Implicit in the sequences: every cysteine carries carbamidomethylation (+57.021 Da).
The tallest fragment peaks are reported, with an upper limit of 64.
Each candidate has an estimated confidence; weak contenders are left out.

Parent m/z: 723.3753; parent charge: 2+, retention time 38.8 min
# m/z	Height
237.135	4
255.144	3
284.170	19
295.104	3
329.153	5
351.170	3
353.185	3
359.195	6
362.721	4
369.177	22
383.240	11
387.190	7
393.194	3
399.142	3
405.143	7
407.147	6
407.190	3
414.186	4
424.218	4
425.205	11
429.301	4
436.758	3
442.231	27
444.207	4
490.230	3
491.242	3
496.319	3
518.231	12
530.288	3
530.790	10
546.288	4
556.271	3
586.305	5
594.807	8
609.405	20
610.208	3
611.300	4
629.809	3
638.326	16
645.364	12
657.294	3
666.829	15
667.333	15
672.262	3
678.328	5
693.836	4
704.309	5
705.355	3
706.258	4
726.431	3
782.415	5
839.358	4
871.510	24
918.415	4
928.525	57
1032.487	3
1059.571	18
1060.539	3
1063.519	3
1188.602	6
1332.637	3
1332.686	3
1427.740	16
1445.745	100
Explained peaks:
m/z 284.170: y2+
m/z 383.240: y3+
m/z 496.319: y4+
m/z 609.405: y5+
m/z 362.721: y6++
m/z 871.510: y7+
m/z 928.525: y8+
m/z 1059.571: y9+
m/z 530.288: y9++
m/z 1188.602: y10+
m/z 594.807: y10++
m/z 638.326: y11++
m/z 1332.686: y12+
m/z 666.829: y12++
m/z 387.190: b4+
m/z 518.231: b5+
m/z 1063.519: b10+
m/z 586.305: y10-NH3++
m/z 629.809: y11-NH3++
m/z 369.177: b4-H2O+
m/z 704.309: b7-H2O+
m/z 359.195: a4+
m/z 490.230: a5+
m/z 1445.745: precursor+
m/z 237.135: int(VH)
m/z 405.143: int(GSEM)
m/z 667.333: y12++ iso1
First choice: IGSEMGFDLLVHK (prob. 99%)
Chemical formula: C65H104N16O19S; Theoretical neutral mass: 1444.7384 Da; Error: -1.7 ppm; Share of listed intensity explained: 68%; Backbone bonds with an ion: 11 of 12; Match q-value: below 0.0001

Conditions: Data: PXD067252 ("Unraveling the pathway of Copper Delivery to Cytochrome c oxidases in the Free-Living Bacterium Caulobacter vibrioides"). Organism: Caulobacter vibrioides NA1000. The sample: strain: NA1000; material: whole cells. Protease for the digest: trypsin. The experiment used timsTOF Pro as its mass spectrometer.